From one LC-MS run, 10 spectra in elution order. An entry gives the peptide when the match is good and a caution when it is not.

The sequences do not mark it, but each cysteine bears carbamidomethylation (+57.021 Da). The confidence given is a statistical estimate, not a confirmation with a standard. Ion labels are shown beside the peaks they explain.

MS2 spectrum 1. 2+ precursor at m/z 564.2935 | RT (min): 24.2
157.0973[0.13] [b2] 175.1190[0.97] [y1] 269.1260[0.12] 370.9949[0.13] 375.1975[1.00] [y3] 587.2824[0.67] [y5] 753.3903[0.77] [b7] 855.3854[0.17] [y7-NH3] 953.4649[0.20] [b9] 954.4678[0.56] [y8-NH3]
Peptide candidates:
  GVVERPDAER - highly likely
Chemical formula: C46H78N16O17 | Source protein: Methylthioribose-1-phosphate isomerase (mtnA, Q9HZ65) | Position in protein: 338-347

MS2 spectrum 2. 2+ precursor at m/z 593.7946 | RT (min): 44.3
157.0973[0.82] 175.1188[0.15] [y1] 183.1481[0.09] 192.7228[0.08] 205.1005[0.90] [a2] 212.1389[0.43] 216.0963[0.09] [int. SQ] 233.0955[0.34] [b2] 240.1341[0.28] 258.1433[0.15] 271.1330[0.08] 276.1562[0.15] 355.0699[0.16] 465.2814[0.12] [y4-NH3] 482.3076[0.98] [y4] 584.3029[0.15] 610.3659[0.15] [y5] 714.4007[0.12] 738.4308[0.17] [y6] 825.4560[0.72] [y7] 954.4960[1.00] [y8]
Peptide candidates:
  TMESQQPPIR - highly likely
Chemical formula: C49H83N15O17S | Source protein: Phenylalanine--tRNA ligase alpha subunit (pheS, Q9I0A3) | Position in protein: 177-186

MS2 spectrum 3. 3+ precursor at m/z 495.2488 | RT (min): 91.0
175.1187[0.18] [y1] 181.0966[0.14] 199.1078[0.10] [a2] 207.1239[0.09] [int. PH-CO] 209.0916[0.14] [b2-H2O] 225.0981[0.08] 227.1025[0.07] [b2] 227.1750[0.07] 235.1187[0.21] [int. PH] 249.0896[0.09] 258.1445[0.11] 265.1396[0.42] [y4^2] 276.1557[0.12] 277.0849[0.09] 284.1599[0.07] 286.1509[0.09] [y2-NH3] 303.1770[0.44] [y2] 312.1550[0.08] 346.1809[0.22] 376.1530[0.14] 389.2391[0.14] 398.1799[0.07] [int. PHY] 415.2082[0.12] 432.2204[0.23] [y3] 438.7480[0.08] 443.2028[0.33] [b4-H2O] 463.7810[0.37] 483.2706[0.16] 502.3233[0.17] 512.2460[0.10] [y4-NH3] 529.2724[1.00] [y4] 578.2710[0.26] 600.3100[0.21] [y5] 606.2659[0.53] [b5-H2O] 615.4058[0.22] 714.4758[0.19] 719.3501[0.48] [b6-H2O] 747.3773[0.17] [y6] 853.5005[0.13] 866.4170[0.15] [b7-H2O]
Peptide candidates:
  EPPHYIFAPEQR - almost certain
Chemical formula: C69H98N18O19 | Source protein: Glucose-6-phosphate 1-dehydrogenase (zwf, O68282) | Position in protein: 352-363

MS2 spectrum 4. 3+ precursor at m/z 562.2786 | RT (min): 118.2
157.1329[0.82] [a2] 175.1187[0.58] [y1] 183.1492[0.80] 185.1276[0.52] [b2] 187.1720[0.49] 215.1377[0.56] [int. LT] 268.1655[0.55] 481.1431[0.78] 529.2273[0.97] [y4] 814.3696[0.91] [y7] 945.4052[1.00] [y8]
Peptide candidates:
  LAQALTAAMEGVGHCR - highly likely
Chemical formula: C69H117N23O22S2 | Source protein: Recombination protein RecR (recR, Q9I3H9) | Position in protein: 43-58

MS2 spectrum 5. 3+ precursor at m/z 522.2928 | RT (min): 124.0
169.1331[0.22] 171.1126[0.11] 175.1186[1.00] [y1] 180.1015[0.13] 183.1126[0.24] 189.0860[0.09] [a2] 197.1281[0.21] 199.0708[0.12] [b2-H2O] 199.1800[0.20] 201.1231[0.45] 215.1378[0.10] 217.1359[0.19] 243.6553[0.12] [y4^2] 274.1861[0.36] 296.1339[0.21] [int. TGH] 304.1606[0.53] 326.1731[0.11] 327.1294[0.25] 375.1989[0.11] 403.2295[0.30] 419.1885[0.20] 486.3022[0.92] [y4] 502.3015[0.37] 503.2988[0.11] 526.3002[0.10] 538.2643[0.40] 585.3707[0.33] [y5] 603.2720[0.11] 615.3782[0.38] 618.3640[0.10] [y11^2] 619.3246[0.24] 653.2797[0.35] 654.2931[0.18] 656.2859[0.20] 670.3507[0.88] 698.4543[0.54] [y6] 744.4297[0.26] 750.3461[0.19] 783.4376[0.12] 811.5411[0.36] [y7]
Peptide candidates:
  ESLETGHLLVPTIR - highly likely
Chemical formula: C69H117N19O22 | Source protein: 3-carboxy-cis,cis-muconate cycloisomerase (PA3517, Q9HY92) | Position in protein: 75-88

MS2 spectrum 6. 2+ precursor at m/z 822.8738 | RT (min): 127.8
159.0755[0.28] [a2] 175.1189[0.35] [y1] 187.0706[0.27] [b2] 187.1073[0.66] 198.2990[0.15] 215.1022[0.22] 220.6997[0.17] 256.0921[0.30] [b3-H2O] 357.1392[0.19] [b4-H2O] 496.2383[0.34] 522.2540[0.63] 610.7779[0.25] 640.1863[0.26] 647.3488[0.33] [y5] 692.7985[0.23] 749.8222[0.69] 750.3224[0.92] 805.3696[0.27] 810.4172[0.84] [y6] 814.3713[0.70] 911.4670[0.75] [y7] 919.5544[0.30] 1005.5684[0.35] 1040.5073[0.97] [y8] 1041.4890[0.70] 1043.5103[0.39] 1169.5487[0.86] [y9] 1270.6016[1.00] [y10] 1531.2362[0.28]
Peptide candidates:
  DASTTEETYMEVIR - almost certain
Chemical formula: C68H109N17O28S | Source protein: Octaprenyl diphosphate synthase (ispB, Q9HVL5) | Position in protein: 155-168

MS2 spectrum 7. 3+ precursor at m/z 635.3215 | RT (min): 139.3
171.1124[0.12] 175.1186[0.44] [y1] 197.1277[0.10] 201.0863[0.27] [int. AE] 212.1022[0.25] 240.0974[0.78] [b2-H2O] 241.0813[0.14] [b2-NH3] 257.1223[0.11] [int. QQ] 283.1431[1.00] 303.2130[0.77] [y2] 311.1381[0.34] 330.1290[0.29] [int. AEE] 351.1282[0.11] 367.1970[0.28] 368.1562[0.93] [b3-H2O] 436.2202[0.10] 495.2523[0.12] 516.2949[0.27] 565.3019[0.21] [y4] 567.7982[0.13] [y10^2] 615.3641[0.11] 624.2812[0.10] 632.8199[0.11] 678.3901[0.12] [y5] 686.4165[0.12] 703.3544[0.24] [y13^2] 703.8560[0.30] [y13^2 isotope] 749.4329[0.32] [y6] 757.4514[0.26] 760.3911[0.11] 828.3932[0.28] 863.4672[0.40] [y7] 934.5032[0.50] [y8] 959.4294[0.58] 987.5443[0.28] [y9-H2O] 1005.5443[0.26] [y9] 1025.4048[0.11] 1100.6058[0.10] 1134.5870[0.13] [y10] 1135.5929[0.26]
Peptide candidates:
  EQQLAAEEAANALFDKR - almost certain
Chemical formula: C81H130N24O29 | Source protein: ATP-binding protein Uup (uup, Q9HZI7) | Position in protein: 243-259

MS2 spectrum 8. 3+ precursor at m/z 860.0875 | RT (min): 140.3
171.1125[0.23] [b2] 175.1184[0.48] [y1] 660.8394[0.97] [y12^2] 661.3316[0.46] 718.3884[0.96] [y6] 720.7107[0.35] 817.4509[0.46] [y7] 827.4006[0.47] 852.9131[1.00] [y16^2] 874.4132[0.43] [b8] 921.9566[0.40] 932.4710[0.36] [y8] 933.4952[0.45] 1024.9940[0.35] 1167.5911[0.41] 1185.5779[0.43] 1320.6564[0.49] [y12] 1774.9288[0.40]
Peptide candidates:
  VAFSFQGHPEASPGPHDVAPLFDR - highly likely
Chemical formula: C118H168N32O34 | Source protein: Carbamoyl phosphate synthase small chain (carA, P38098) | Position in protein: 346-369

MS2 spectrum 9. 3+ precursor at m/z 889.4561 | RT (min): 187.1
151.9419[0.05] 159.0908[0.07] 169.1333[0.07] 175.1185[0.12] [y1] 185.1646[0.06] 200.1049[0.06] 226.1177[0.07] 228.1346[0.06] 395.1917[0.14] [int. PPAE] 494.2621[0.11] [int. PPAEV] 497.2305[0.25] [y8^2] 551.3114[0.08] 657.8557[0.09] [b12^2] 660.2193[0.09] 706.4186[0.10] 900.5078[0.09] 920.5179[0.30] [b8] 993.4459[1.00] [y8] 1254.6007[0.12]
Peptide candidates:
  VDPERPLLPPAEVFLPVEDCFAR - about even

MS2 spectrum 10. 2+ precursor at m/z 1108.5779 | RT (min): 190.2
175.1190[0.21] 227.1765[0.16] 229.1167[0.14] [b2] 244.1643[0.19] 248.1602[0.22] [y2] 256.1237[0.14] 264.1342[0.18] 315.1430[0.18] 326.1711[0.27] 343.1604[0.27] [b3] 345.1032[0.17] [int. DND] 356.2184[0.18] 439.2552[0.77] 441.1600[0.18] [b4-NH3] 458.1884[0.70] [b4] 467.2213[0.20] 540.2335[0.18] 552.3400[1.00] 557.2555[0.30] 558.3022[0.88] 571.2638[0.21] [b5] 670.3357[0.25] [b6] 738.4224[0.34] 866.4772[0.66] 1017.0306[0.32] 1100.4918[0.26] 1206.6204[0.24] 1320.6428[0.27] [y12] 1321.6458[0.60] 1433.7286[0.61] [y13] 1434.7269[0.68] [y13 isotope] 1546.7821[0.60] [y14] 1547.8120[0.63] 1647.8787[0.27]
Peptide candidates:
  LDNDLVILDASHLFESSVTK - highly likely
Chemical formula: C98H158N24O34 | Source protein: Transcriptional regulator CysB (cysB, G3XCU6) | Position in protein: 252-271

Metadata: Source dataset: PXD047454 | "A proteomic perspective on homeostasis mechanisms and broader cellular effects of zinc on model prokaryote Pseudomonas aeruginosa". The material is from Pseudomonas aeruginosa PAO1. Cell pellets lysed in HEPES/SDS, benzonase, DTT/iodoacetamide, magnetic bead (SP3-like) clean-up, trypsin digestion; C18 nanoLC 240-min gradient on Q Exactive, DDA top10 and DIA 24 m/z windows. The sample: material: cells; medium: M9 minimal medium; time: 16 h (mid-log phase). The digestion used trypsin. Data were collected on Q Exactive.